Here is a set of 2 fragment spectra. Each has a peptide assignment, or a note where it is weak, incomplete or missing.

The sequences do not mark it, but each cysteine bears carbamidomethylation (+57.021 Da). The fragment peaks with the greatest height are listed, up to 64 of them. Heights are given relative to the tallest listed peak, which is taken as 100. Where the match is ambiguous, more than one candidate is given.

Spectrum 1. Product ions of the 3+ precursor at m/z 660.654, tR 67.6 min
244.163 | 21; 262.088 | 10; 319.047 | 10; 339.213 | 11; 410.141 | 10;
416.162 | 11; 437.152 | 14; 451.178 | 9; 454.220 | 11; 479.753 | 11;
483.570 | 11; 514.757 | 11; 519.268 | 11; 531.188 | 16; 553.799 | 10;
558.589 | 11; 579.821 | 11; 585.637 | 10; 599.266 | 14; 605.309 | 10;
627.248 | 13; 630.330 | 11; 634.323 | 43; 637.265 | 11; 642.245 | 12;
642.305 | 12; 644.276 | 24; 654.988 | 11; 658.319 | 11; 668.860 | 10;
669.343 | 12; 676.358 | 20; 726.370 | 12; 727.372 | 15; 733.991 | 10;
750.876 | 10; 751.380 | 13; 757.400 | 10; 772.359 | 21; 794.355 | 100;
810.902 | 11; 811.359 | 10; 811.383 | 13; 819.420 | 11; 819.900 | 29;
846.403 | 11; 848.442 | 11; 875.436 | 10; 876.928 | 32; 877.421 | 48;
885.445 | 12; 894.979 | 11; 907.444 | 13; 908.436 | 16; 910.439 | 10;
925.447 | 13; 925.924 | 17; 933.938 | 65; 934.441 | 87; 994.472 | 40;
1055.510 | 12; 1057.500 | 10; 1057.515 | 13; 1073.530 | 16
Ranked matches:
  LNDWDKITSLCEFNPK | 70%
  INDWDKITSLCEFNPK | 30%
Fragment matches under the best match: {"y2": 244.163, "int(NDW)": 416.162, "int(CEF)": 437.152, "y7++": 454.220, "int(NDWD)": 531.188, "b5-NH3": 627.248, "y5": 634.323, "b5": 644.276, "p-NH3+++": 654.988, "y11++": 668.860, "y12++": 726.370, "b6": 772.359, "y6": 794.355, "y13-NH3++": 810.902, "y13++": 819.420, "y14++": 876.928, "y14++ isotope": 877.421, "b7": 885.445, "y7": 907.444, "b15-H2O++": 908.436, "y15-NH3++": 925.447, "y15++": 933.938, "y15++ isotope": 934.441, "y8": 994.472, "b9-H2O": 1055.510, "b9": 1073.530}

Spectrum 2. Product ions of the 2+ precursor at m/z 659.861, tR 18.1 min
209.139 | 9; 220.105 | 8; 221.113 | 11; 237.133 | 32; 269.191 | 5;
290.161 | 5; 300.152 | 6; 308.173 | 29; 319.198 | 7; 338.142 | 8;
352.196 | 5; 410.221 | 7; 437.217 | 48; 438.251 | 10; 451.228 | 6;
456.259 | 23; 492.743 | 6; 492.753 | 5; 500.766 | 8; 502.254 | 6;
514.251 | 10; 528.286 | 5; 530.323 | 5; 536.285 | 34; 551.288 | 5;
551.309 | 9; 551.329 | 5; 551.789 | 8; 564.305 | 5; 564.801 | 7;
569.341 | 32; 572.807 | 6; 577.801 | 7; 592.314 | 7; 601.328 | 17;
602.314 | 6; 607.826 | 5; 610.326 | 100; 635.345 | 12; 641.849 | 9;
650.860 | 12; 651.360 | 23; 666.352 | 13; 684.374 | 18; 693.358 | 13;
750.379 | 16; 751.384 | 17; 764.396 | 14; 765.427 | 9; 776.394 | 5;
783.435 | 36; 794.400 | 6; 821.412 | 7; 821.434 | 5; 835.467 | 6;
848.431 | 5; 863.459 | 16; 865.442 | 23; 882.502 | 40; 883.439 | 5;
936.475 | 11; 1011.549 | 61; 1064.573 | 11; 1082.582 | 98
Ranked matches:
  VHAEVVDLHTAK | 50%
  VHAEVVDIHTAK | 50%
Fragment matches under the best match: {"a2": 209.139, "b2": 237.133, "b3-H2O": 290.161, "b3": 308.173, "y3": 319.198, "int(LHT)": 352.196, "b4": 437.217, "y4-H2O": 438.251, "y4": 456.259, "b9++": 500.766, "b5": 536.285, "b10++": 551.288, "y5-H2O": 551.329, "y5": 569.341, "b11-H2O++": 577.801, "y11-H2O++": 601.328, "y11++": 610.326, "b6": 635.345, "p-H2O++": 650.860, "y6-H2O": 666.352, "y6": 684.374, "b7": 750.379, "y7-H2O": 765.427, "y7": 783.435, "a8": 835.467, "b8": 863.459, "y8": 882.502, "y9": 1011.549, "y10-H2O": 1064.573, "y10": 1082.582}

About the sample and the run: Sample origin: Adineta vaga. Experimental condition: material: whole animal soluble protein extract. The protease here was trypsin. Spectra were acquired on timsTOF Pro.